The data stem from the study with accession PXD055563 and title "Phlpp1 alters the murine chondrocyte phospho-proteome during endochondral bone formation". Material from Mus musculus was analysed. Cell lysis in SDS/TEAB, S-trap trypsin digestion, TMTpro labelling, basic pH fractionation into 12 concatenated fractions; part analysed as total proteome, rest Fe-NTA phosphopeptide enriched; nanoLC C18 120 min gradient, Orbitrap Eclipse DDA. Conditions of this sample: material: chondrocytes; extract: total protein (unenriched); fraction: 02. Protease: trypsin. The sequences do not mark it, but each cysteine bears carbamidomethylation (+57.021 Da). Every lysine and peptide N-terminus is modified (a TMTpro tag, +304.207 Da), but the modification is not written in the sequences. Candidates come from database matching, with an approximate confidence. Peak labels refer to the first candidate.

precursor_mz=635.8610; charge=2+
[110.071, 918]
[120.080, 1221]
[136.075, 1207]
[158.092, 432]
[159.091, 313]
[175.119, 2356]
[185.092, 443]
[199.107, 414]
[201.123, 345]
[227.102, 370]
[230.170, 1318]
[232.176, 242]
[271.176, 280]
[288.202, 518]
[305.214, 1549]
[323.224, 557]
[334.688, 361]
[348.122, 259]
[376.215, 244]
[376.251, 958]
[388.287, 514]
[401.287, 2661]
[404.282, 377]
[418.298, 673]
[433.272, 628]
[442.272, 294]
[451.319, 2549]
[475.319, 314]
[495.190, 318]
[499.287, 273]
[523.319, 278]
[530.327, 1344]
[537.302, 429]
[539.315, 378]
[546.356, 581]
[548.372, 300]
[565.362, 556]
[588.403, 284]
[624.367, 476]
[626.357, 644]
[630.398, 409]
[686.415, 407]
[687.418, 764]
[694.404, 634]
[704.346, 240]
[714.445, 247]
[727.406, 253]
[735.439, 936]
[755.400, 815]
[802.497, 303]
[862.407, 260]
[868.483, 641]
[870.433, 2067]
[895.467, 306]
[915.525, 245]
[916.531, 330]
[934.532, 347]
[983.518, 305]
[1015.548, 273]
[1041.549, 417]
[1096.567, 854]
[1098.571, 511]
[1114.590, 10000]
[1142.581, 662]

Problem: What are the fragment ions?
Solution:
175.12,y1 +R
288.20,y2 +L
401.29,y3 +I
895.47,y7
376.25,b1 +A
523.32,b2 +F
624.37,b3 +T
755.40,b4 +M
870.43,b5 +D
983.52,b6 +I
158.09,y1-17
271.18,y2-17
499.29,y4-17
348.12,int(TMD)
495.19,int(FTMD)
120.08,imm F
305.21,intact tag

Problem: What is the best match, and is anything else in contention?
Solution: AFTMDILR, probability 0.99

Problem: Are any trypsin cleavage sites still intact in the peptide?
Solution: No, none.

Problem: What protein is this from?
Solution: Dystonin (Dst, Q91ZU6), residues 5695 to 5702.

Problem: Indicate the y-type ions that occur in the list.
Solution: y1, y2, y3 and y7.